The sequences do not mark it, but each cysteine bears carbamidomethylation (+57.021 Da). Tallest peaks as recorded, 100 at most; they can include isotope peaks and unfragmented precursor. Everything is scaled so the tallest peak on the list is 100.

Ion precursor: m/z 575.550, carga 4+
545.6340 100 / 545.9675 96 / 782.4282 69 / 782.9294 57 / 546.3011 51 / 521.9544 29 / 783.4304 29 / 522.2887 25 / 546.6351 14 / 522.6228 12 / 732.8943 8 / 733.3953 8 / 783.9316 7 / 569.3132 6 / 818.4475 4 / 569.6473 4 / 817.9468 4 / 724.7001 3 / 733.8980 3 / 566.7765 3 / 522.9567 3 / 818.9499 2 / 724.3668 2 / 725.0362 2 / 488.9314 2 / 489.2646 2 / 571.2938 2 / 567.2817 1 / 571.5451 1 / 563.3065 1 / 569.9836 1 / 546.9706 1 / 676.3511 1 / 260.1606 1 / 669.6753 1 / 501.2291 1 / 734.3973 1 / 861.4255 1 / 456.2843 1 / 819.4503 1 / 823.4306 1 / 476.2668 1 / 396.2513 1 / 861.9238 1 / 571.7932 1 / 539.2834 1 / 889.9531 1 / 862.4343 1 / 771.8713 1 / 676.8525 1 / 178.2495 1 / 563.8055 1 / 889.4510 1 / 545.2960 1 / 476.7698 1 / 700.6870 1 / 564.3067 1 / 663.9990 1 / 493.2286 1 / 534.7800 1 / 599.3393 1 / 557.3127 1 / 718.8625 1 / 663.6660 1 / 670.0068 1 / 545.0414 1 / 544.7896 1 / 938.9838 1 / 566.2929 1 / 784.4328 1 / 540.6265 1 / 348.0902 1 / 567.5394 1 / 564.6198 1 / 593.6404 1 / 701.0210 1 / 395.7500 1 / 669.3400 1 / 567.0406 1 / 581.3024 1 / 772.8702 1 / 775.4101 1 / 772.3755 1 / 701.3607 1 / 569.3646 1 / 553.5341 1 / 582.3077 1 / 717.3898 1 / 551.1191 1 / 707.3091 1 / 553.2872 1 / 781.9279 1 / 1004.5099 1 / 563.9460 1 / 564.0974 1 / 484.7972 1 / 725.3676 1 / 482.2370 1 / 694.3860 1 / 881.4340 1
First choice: KAGAIHGDISQQQRTDAVEKF, 0.60
Neutral mass: 2298.171 Da
Assigned peaks:
ion	m/z
prec-NH3++++	571.2938
prec-NH3++++ isotope	571.5451
prec-NH3++++ 2nd isotope	571.7932
b19+++	669.3400
b19+++ isotope	669.6753
b19+++ 2nd isotope	670.0068
y19+++	700.6870
y19+++ isotope	701.0210
y19+++ 2nd isotope	701.3607
y12++	718.8625
y20+++	724.3668
y20+++ isotope	724.7001
y20+++ 2nd isotope	725.0362
y20+++ 3rd isotope	725.3676
y13++	775.4101
y15++	861.4255
y15++ isotope	861.9238
b17++	889.4510
b17++ isotope	889.9531
b18++	938.9838

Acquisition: This sample is of Chlamydomonas reinhardtii origin. Sample details: run type: fraction series; strain: UTEX 90; material: whole-cell native extract; treatment: DSSO crosslinking (0.5 mM, 1 hour); extract: size exclusion chromatography fraction of native extract; fraction: SEC fraction 16. Digestion enzyme: chymotrypsin. The fragmentation method was CID, and the measurements were made on Orbitrap Fusion Lumos.